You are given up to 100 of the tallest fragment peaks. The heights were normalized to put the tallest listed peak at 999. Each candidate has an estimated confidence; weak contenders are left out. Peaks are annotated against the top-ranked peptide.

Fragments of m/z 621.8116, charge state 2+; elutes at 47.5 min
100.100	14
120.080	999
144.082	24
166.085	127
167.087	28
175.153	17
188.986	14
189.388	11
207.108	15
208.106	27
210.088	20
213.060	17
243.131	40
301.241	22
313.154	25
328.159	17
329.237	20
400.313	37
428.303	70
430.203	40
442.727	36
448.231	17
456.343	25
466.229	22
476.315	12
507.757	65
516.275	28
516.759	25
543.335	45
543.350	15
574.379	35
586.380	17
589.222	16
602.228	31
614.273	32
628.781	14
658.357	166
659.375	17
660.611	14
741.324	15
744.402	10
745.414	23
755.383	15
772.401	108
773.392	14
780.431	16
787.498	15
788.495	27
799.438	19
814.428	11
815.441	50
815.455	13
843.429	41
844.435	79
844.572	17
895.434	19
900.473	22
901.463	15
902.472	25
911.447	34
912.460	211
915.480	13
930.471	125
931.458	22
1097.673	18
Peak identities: imm F = 120.080 | y1 = 166.085 | y1 iso1 = 167.087 | a1 = 301.241 | y2 = 313.154 | b1 = 329.237 | a2 = 400.313 | b2 = 428.303 | b3 = 543.335 | b4 = 658.357 | a5 = 744.402 | b5-NH3 = 755.383 | b5 = 772.401 | a6 = 815.441 | b6 = 843.429 | a7 = 902.472 | b7-H2O = 912.460 | b7 = 930.471
Putative peptide: [+229.1629]-VVDDNASFF
Confidence: confident
Modifications: a TMT 6/10/11-plex tag on the N-terminus
Precursor error: -3.6 ppm
Matched intensity: 67%
Bond coverage: 8 of 8
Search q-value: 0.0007
Protein match: Uncharacterized protein (HaLaN_00599, A0A699YDY8)
Location: 344-352

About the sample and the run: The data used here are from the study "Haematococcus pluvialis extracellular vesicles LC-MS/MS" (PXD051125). EVs isolated from culture medium; proteins extracted with an exosome protein kit, reduced with DTT, alkylated with iodoacetamide, trypsin digested, C18 desalted, TMT labelled, HPLC fractionated, LC-MS/MS, MaxQuant. Experimental condition: organism: Haematococcus pluvialis; material: extracellular vesicles from culture medium; treatment: high light (350 µmol/m2/s) and sodium acetate (45 mM) stress; extract: exosome protein extraction kit, tryptic peptides; method: TMT labelling, HPLC fractionation, LC-MS/MS. Proteolytic enzyme: trypsin.